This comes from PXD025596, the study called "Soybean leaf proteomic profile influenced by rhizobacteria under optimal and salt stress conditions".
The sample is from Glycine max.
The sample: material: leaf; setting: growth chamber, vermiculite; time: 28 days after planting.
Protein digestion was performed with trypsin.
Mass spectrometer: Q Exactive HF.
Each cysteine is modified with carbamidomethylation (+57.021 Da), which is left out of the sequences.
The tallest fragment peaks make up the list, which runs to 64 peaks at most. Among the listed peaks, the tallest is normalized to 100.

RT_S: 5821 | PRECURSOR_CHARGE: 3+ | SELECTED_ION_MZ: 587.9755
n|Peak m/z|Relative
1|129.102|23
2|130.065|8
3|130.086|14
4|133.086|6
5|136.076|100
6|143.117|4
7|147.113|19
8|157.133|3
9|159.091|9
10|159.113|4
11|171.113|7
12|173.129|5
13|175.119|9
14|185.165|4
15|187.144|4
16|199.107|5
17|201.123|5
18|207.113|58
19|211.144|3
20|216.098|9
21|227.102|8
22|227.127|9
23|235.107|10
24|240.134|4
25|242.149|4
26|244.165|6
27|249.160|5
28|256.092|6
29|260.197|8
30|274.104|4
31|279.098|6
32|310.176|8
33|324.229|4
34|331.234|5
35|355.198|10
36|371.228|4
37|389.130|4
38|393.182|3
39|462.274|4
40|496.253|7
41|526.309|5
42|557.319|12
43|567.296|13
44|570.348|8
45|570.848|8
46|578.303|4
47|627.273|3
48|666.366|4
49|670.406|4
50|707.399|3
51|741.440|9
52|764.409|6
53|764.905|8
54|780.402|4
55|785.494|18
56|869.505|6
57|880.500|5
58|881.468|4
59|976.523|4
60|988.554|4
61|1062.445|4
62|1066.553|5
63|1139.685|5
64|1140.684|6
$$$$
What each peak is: 129.102 (y(1)-18), 130.086 (y(1)-17), 136.076 (imm Y), 147.113 (y(1)), 199.107 (internal PE-28), 207.113 (a(2)), 211.144 (internal PL), 227.102 (internal PE), 235.107 (b(2)), 256.092 (internal DGT-18), 260.197 (y(2)), 274.104 (internal DGT), 279.098 (internal YD), 324.229 (internal PLL), 331.234 (y(3)), 355.198 (internal PEK), 389.130 (internal DGTD), 462.274 (y(4)), 526.309 (internal PLLMA), 570.348 (y(10)^2), 570.848 (y(10)^2+i), 764.409 (y(14)^2), 764.905 (y(14)^2+i), 785.494 (y(7)), 1139.685 (y(10)), 1140.684 (y(10)+i)
Assignment: AYDGTDPEKPLLMAIK
Chance of being right: 0.90
Modifications: none
Formula: C79H128N18O25S
Theoretical neutral mass: 1760.9019 Da
Share of listed intensity explained: 62%
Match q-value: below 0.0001
Observed mass: 1760.905 Da
Stretches of unproven order: A1-Y2, D3-D6, P7-K9, P10-L12